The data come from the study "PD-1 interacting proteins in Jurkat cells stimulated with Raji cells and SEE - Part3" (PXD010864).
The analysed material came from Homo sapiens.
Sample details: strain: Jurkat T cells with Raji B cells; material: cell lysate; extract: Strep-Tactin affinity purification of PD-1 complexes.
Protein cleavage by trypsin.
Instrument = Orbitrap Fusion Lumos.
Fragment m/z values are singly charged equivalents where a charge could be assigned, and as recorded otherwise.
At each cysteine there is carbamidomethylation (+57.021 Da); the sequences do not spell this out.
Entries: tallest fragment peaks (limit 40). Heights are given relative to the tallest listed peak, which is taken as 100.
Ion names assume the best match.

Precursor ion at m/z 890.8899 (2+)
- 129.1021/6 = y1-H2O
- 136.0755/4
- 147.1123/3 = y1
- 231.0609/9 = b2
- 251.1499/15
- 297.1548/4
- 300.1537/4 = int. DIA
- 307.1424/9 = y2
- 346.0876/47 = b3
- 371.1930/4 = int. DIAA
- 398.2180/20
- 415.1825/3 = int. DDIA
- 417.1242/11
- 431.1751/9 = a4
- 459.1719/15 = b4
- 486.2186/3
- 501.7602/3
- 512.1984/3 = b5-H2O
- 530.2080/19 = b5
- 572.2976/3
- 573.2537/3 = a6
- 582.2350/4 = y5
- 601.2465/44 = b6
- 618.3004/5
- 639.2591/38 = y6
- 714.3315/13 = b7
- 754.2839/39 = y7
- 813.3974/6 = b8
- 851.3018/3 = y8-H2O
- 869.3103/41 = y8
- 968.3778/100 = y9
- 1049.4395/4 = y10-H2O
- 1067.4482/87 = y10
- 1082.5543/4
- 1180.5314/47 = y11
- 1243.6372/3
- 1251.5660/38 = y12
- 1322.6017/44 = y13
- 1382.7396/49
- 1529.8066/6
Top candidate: DDDIAALVVDN(deam)GSGMCK
Conf.: 99%
PTMs: deamidation on N11 | Calculated monoisotopic mass: 1779.7655 Da | Precursor error: -0.2 ppm | Matched intensity: 83% | Backbone bonds with an ion: 13 of 16 | Protein: Actin, cytoplasmic 1 (ACTB, P60709) | Location: 2-18 | Organism: Homo sapiens | Precursor neutral mass: 1779.765 Da | Stretches of unproven order: S13-M15